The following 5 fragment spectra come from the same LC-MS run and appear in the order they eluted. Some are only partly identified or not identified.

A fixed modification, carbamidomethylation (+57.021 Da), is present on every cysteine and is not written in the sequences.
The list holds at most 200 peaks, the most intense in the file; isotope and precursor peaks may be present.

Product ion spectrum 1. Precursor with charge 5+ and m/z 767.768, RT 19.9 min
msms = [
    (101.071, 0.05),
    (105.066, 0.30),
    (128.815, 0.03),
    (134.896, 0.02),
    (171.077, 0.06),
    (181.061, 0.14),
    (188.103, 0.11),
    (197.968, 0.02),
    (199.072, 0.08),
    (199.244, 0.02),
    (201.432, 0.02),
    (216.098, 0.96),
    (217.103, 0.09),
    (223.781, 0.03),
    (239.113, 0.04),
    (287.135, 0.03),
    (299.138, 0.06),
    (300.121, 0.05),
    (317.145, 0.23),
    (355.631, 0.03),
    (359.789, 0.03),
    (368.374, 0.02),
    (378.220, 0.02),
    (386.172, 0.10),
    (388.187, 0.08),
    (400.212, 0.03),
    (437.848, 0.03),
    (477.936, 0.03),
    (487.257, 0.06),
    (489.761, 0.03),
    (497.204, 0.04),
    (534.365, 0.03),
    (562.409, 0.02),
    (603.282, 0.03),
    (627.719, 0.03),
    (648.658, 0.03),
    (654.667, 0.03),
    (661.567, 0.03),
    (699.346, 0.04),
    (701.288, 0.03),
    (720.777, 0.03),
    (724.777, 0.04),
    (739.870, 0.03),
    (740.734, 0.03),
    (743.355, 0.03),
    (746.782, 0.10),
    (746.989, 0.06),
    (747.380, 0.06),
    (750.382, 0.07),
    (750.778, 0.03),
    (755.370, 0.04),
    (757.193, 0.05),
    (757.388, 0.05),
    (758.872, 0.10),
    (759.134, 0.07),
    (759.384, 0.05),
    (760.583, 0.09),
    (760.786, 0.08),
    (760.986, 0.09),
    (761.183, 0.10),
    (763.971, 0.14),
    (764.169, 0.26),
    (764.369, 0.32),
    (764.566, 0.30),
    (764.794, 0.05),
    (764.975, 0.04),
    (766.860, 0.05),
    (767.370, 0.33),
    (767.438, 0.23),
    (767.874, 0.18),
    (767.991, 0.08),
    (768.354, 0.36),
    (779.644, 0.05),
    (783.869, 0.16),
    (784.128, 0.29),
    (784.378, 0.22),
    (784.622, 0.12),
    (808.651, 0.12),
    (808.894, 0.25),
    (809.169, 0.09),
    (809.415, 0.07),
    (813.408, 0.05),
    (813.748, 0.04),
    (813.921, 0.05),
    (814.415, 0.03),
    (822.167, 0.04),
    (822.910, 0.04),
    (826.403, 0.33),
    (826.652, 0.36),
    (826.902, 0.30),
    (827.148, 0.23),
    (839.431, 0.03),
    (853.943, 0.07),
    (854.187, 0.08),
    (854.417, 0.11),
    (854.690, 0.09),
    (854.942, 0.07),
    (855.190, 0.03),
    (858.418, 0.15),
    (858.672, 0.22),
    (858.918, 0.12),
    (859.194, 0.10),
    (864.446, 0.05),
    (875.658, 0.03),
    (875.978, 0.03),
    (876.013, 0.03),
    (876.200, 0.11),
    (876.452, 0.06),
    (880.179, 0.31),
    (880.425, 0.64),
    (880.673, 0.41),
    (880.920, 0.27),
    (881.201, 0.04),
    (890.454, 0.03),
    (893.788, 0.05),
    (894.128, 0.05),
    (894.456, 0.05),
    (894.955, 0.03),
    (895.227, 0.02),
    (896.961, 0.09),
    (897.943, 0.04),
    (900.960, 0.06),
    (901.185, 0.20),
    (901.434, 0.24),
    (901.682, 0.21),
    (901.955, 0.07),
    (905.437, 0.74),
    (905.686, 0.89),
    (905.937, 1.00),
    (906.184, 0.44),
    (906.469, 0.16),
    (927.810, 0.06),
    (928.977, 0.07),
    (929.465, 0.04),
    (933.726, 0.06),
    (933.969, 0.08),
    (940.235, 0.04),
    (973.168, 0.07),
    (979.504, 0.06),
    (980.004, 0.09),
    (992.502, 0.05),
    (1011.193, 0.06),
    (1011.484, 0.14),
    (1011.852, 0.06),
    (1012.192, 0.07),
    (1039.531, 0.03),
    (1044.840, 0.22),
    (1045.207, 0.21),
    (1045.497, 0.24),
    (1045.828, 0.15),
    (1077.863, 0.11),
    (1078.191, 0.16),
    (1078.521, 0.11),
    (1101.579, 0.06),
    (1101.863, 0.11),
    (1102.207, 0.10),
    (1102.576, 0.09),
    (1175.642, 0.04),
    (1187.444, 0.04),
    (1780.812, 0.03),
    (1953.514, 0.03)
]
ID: SQTSQAVTGGHTQIQAGSHTETVEQDRSQTVSHGGAR with an M+1 precursor, probability 0.55 / something unlisted, probability 0.45
What each peak is: 216.10: b2, 764.37: y14++, 764.17: parent-NH3^5, 1045.50: b21-NH3++, 317.15: b3, 1044.84: y30+++, 1078.19: y31+++ isotope, 763.97: parent-H2O^5, 188.10: a2, 1078.52: y31+++ 2nd isotope, 1077.86: y31+++, 386.17: b4-H2O, 217.10: b2 isotope, 199.07: b2-NH3, 299.14: b3-H2O, 300.12: b3-NH3, 101.07: imm. Q, 755.37: y14-H2O++, 603.28: b6

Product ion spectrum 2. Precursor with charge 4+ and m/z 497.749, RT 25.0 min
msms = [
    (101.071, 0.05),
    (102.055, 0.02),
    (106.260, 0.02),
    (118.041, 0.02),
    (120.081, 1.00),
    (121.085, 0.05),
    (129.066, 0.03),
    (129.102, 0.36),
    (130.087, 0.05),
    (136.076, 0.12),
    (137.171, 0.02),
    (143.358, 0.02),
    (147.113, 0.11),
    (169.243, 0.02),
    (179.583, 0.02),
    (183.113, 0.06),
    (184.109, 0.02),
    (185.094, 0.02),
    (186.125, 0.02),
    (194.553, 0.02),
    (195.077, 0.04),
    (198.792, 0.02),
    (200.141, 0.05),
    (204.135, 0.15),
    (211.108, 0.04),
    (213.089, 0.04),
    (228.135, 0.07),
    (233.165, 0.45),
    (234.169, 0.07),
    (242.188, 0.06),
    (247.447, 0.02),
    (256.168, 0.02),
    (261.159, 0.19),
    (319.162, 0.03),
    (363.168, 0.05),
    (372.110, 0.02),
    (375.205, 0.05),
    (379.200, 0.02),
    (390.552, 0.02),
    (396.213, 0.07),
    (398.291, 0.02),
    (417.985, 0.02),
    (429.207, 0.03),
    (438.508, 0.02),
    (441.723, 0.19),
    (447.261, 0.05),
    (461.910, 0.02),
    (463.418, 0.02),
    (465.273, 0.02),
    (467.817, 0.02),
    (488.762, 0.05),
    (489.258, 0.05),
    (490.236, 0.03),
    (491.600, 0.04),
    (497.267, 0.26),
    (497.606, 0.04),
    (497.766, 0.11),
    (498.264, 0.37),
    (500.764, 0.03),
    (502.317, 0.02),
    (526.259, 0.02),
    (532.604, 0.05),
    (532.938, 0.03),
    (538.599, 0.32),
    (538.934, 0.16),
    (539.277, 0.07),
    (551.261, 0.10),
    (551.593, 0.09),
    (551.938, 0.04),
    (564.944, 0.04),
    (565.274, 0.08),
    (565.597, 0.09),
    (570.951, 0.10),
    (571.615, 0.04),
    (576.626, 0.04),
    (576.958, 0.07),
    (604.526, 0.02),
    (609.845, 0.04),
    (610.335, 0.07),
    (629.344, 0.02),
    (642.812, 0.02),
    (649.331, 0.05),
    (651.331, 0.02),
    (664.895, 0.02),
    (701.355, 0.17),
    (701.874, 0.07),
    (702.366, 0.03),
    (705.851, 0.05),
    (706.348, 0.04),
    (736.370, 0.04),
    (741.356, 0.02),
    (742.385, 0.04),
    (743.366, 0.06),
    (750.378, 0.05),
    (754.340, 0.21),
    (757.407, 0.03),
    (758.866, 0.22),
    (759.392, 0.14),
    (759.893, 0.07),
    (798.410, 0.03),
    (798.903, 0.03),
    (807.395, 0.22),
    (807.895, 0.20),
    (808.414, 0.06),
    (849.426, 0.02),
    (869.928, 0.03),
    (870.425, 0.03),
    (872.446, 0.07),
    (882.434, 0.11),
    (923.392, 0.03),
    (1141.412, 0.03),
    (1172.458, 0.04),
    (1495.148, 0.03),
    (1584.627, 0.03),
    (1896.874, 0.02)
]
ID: FLNPDGSEKKDFYKDGK, probability 0.99
What each peak is: 120.08: imm. F, 233.17: a2, 129.10: y1-H2O, 538.60: y14+++, 807.40: y14++, 758.87: y13++, 807.90: y14++ isotope, 261.16: b2, 701.36: y12++, 538.93: y14+++ isotope, 204.14: y2, 136.08: imm. Y, 147.11: y1, 228.14: internal LN, 234.17: a2 isotope, 447.26: y4, 121.09: imm. F isotope, 200.14: internal LN-CO, 375.21: b3, 130.09: y1-NH3, 213.09: internal PD, 500.76: y8++, 319.16: y3, 185.09: internal PD-CO, 102.06: imm. E, 379.20: y6++, 186.13: y2-H2O

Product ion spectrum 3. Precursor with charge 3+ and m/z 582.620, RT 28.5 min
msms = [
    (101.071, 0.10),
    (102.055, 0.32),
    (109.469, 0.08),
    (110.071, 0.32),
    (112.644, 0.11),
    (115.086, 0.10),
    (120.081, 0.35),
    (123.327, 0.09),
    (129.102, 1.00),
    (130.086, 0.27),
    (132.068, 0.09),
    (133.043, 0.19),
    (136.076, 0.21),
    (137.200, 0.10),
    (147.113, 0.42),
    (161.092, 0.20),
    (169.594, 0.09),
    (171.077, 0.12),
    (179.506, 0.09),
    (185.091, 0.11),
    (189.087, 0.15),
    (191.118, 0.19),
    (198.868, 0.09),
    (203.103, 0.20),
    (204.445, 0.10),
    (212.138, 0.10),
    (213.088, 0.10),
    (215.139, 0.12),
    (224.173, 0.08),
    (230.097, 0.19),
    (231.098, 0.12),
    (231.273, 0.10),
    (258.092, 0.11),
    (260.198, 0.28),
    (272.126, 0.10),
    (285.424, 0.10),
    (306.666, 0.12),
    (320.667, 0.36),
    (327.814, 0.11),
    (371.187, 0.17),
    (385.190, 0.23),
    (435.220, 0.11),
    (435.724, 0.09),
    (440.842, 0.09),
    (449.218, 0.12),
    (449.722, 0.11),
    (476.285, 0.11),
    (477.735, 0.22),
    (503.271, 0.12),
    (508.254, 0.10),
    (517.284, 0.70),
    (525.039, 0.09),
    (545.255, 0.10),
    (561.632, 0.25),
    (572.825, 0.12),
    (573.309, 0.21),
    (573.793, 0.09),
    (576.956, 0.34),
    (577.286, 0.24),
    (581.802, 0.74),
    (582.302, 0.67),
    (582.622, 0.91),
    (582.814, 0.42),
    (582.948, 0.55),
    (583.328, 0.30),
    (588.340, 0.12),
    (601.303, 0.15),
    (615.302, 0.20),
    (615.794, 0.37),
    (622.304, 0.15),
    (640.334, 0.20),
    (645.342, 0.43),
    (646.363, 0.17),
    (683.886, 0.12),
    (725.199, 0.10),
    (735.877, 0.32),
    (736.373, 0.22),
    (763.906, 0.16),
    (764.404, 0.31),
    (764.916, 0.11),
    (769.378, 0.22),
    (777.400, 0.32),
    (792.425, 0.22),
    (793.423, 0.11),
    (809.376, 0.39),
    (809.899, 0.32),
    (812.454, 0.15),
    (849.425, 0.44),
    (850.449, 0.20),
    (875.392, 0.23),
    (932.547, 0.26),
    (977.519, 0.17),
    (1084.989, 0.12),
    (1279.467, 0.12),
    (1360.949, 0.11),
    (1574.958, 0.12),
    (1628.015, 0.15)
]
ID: KM[Oxidation]GLGHEQGFGAPCLK, probability 0.99
What each peak is: 129.10: y1-H2O, 582.62: parent+++, 517.28: y4, 849.43: y8, 645.34: y6, 147.11: y1, 809.38: y15++, 320.67: b6++, 120.08: imm. F, 576.96: parent-NH3+++, 735.88: y14++, 110.07: imm. H, 102.06: imm. E, 260.20: y2, 130.09: y1-NH3, 577.29: parent-NH3+++ isotope, 385.19: b7++, 477.74: b9++, 736.37: y14++ isotope, 792.43: y7, 769.38: b7, 615.30: b12++, 640.33: b6, 133.04: imm. C(cam), 622.30: y11++, 449.22: b8++, 503.27: b5, 793.42: y7 isotope, 449.72: b8++ isotope, 545.26: y10-NH3++, 101.07: imm. Q

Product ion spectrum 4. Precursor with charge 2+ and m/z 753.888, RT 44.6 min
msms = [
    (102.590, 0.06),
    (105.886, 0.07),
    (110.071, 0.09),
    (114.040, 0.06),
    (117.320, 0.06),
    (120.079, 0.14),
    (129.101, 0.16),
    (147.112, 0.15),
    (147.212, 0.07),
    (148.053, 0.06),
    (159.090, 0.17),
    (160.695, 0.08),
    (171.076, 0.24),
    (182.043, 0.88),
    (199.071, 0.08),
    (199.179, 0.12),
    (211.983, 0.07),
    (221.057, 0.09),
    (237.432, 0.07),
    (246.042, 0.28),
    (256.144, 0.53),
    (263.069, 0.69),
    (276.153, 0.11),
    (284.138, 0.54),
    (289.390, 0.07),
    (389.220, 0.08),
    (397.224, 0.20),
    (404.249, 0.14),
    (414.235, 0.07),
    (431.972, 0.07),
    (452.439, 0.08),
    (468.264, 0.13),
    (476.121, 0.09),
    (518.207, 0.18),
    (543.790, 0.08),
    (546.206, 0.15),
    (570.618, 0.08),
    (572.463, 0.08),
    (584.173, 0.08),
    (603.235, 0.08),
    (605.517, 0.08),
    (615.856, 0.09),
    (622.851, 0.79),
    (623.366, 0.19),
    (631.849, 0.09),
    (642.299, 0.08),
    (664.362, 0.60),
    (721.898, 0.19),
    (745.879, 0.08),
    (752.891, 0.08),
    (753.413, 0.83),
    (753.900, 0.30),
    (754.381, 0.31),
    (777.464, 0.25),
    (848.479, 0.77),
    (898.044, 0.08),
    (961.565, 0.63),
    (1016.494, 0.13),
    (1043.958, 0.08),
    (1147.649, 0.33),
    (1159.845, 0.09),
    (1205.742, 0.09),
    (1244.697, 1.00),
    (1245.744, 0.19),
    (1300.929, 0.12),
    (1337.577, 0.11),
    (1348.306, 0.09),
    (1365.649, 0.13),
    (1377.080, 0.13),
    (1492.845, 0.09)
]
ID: DM[Oxidation]PWLALPYKEK, probability 0.99
What each peak is: 1244.70: y10, 622.85: y10++, 848.48: y7, 263.07: b2, 961.57: y8, 664.36: y5, 284.14: internal PW, 256.14: internal PW-CO, 1147.65: y9, 397.22: internal PWL, 518.21: a4, 159.09: imm. W, 129.10: y1-H2O, 546.21: b4, 147.11: y1, 404.25: y3, 276.15: y2, 389.22: y6++, 199.07: b2-CH4SO

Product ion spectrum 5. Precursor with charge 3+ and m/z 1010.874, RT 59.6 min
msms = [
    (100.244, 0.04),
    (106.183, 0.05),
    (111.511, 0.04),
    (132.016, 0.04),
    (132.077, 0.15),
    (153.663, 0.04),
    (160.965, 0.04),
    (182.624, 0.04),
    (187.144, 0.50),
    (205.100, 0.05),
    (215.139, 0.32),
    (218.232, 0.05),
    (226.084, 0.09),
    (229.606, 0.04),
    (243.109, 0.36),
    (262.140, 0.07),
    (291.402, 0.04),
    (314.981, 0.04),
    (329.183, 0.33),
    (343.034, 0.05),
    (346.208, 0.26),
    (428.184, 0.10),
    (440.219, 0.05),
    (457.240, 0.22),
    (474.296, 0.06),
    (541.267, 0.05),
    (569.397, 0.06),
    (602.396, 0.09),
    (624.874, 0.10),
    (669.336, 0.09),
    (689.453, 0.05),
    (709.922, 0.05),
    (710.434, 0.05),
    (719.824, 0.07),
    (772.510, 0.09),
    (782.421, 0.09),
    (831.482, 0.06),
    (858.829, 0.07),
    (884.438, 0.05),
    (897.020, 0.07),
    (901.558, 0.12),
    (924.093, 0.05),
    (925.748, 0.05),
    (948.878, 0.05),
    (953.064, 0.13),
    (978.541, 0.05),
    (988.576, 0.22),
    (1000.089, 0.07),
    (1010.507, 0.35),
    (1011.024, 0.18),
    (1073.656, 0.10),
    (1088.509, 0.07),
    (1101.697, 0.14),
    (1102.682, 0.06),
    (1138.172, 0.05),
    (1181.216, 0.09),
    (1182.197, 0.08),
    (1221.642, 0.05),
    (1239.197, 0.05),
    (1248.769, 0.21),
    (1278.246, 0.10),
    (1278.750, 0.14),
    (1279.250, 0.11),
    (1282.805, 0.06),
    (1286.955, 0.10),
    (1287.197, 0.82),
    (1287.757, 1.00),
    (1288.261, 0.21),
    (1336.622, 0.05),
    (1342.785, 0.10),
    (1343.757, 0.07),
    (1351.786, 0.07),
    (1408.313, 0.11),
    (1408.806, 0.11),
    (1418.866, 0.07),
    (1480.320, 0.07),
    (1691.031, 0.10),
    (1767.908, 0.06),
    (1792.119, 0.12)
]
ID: TLNQPDSQLQLTTGNGLFLSEGLKLVDK with an M+1 precursor, probability 0.85 / something unlisted, probability 0.15
What each peak is: 1287.20: y24++, 187.14: a2, 329.18: b3, 215.14: b2, 457.24: b4, 988.58: y9, 624.87: y11++, 602.40: y5, 772.51: y7, 669.34: b6, 262.14: y2, 474.30: y4, 541.27: internal PDSQL, 709.92: y13++, 440.22: b4-NH3

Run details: Species of origin: Homo sapiens. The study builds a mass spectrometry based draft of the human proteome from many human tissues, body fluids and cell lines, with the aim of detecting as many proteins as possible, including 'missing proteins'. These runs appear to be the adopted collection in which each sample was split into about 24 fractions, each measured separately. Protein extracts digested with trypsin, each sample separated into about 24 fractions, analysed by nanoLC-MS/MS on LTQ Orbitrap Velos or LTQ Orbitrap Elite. The digestion used trypsin. For these spectra the fragmentation method was HCD.